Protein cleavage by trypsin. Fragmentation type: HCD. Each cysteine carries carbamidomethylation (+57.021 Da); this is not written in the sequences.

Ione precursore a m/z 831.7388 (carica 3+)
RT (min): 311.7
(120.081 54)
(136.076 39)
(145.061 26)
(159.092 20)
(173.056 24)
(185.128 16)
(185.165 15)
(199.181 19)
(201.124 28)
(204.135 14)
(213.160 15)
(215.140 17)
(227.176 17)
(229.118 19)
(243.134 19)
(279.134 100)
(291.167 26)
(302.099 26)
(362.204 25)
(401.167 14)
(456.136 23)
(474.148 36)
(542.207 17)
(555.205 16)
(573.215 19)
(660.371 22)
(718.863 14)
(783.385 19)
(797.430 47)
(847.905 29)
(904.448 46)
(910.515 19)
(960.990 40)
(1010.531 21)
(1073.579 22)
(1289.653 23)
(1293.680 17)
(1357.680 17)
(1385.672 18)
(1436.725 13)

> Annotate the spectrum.
y2	204.135
y3	291.167
y4	362.204
y7	660.371
y8	797.430
y9	910.515
y10	1073.579
y12	1289.653
y13	1436.725
y13(2+)	718.863
y14(2+)	783.385
y15(2+)	847.905
y16(2+)	904.448
y17(2+)	960.990
y18(2+)	1010.531
b2	173.056
b5	474.148
b6	573.215
b5-18	456.136
b6-18	555.205
a2	145.061
VL-28 internal	185.165
LL-28 internal	199.181
EV-28 internal	201.124
VL internal	213.160
LE-28 internal	215.140
LL internal	227.176
EV internal	229.118
LE internal	243.134
N(deam)GE internal	302.099
N(deam)GEV internal	401.167
immonium F	120.081
immonium Y	136.076

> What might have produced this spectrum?
DGN(deam)GEVLLEEFSEYIHAQVASGK
Confidence: confident

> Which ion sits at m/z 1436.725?
The annotation at m/z 1436.725 is y13, which stands for the last 13 residues (FSEYIHAQVASGK), charge 1+.

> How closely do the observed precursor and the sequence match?
The calculated m/z equals 831.7308; accordingly, the error equals +9.6 ppm.

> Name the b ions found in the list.
b2, b5 and b6.